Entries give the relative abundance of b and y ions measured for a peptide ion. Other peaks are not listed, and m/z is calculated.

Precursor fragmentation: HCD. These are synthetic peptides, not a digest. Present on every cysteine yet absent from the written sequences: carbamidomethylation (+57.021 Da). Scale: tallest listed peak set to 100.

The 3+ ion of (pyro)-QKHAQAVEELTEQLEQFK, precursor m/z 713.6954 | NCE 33
147.113 55 y1
240.134 7 b2
294.181 96 y2
373.701 15 b7^2
377.193 10 b3
422.240 60 y3
438.222 26 b8^2
448.230 37 b4
502.743 46 b9^2
551.282 100 y4
576.289 50 b5
609.809 8 b11^2
647.326 79 b6
664.366 90 y5
746.394 65 b7
792.425 65 y6
859.423 7 b15^2
875.437 48 b8
921.468 63 y7
1004.480 86 b9
1022.515 89 y8
1117.564 27 b10
1135.599 15 y9
1264.642 7 y10

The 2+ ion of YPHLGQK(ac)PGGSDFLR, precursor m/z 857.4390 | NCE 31
175.119 10 y1
261.123 3 b2
288.203 1 y2
398.182 24 b3
435.271 21 y3
511.266 8 b4
694.352 1 y6
696.346 4 b6
727.381 100 y13^2
751.373 5 y7
775.907 22 y14^2
848.426 83 y8
866.452 10 b7
1018.532 17 y9
1020.526 1 b9
1146.590 7 y10
1203.612 89 y11
1279.607 3 b12
1316.696 36 y12
1453.755 16 y13

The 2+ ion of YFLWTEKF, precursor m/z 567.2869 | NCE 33
166.086 21 y1
294.181 55 y2
311.139 100 b2
423.224 24 y3
424.223 13 b3
524.271 50 y4
710.351 75 y5
711.350 17 b5
823.435 88 y6
970.503 27 y7

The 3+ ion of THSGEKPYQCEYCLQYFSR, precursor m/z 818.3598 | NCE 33
175.119 10 y1
239.114 100 b2
262.151 10 y2
326.146 13 b3
369.182 2 b7^2
409.219 18 y3
450.714 2 b8^2
512.210 12 b5
572.283 38 y4
594.759 3 b10^2
640.305 9 b6
659.280 7 b11^2
700.341 37 y5
740.812 6 b12^2
813.425 34 y6
907.387 8 y13^2
971.435 11 y14^2
973.456 57 y7
1028.480 7 b9
1064.467 7 y16^2
1107.983 41 y17^2
1136.519 40 y8
1265.562 15 y9
1317.553 2 b11
1425.593 22 y10
1553.651 3 y11
1813.767 5 y13

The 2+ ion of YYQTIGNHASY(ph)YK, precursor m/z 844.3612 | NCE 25
147.113 5 y1
310.176 20 y2
327.134 18 b2
455.193 19 b3
556.240 17 b4
617.269 8 y10^2
640.238 20 y4
681.298 23 y11^2
711.275 10 y5
762.830 27 y12^2
848.334 8 y6
962.377 7 y7
1019.398 100 y8
1048.485 7 b9
1132.482 23 y9
1233.530 51 y10

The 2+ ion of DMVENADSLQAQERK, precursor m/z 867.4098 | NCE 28
147.113 4 y1
247.075 100 b2
303.214 22 y2
346.143 44 b3
432.257 14 y3
475.186 24 b4
480.267 3 y8^2
537.781 2 y9^2
560.315 24 y4
573.299 4 y10^2
589.229 10 b5
630.321 49 y11^2
631.352 48 y5
660.266 29 b6
694.842 61 y12^2
744.376 73 y13^2
759.411 46 y6
775.293 15 b7
794.357 2 b14^2
809.896 52 y14^2
862.325 6 b8
872.495 18 y7
959.527 75 y8
975.409 6 b9
1074.554 73 y9
1103.467 4 b10
1145.591 42 y10
1174.505 5 b11
1259.634 60 y11
1302.563 3 b12
1388.676 51 y12
1431.606 2 b13
1487.745 8 y13
1587.707 4 b14

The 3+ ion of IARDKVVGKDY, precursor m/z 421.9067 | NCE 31
182.081 24 y1
185.128 5 b2
228.632 1 b4^2
291.150 9 y5^2
292.679 15 b5^2
297.108 14 y2
340.684 2 y6^2
341.230 7 b3
342.214 100 b6^2
391.748 11 b7^2
404.732 2 y7^2
420.259 2 b8^2
425.203 21 y3
456.257 21 b4
482.225 74 y4
484.306 28 b9^2
540.296 5 y9^2
541.819 13 b10^2
575.814 48 y10^2
581.293 59 y5
584.352 92 b5
680.361 5 y6
683.420 19 b6
782.488 8 b7
839.510 5 b8

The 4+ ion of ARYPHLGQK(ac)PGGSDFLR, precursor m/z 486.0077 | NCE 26
175.119 4 y1
218.139 1 y3^2
288.203 5 y2
313.164 6 b5^2
319.169 2 y5^2
365.202 22 b9^3
369.706 3 b6^2
391.209 1 b3
397.552 1 b10^3
398.217 3 b7^2
416.560 3 b11^3
424.717 30 y8^2
435.271 17 y3
435.567 1 b12^3
462.246 22 b8^2
464.577 2 b13^3
547.299 100 b9^2
550.298 19 y4
624.336 9 b11^2
625.320 9 b5
637.330 17 y5
652.847 8 b12^2
694.352 29 y6
696.363 3 b13^2
738.405 5 b6
751.373 26 y7
753.876 3 b14^2
795.426 2 b7
848.426 26 y8
923.485 2 b8

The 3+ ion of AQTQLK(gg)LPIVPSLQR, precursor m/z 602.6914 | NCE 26
200.103 12 b2
300.677 32 y5^2
301.151 2 b3
350.211 5 y6^2
429.209 3 b4
449.261 2 b7^2
455.279 23 y8^2
497.788 3 b8^2
503.294 4 y4
511.821 4 y9^2
542.293 8 b5
554.330 6 b9^2
600.346 100 y5
603.864 4 b10^2
632.890 2 y10^2
689.432 3 y11^2
699.415 24 y6
753.462 1 y12^2
784.431 8 b6
803.986 10 y13^2
812.499 6 y7
897.515 16 b7
909.552 34 y8
1022.636 3 y9
1107.652 6 b9
1206.720 5 b10

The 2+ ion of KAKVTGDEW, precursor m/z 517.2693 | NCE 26
200.139 4 b2
205.097 71 y1
328.234 7 b3
334.140 13 y2
350.703 8 b7^2
415.224 30 b8^2
427.303 10 b4
506.188 4 y4
528.350 9 b5
607.236 11 y5
700.399 37 b7
706.304 6 y6
829.441 100 b8
834.399 10 y7
905.436 22 y8

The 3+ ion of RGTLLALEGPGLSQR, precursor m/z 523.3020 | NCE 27
175.119 5 y1
271.176 2 b5^2
303.178 4 y2
306.695 15 b6^2
329.188 75 y6^2
357.698 39 y7^2
363.237 15 b7^2
390.210 29 y3
422.220 4 y8^2
427.758 12 b8^2
428.262 11 b4
456.269 5 b9^2
478.762 5 y9^2
503.294 9 y4
504.795 1 b10^2
514.280 13 y10^2
533.306 1 b11^2
541.346 23 b5
560.315 22 y5
612.383 100 b6
657.368 62 y6
714.389 71 y7
725.467 46 b7
843.432 30 y8
854.509 29 b8
911.531 26 b9
956.516 4 y9
1027.553 1 y10
1065.605 3 b11

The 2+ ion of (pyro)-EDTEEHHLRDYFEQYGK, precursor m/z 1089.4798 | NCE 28
204.134 11 y2
367.198 33 y3
495.256 21 y4
624.299 19 y5
723.258 24 b6
796.884 41 y12^2
842.355 19 b13^2
860.317 13 b7
861.405 25 y13^2
906.385 100 b14^2
934.430 18 y7
976.450 50 y15^2
987.916 65 b15^2
1016.427 61 b16^2
1205.559 16 y9
1244.529 20 b10
1318.643 23 y10
1407.592 15 b11
1455.702 17 y11
1554.661 12 b12
1683.703 16 b13
1811.762 12 b14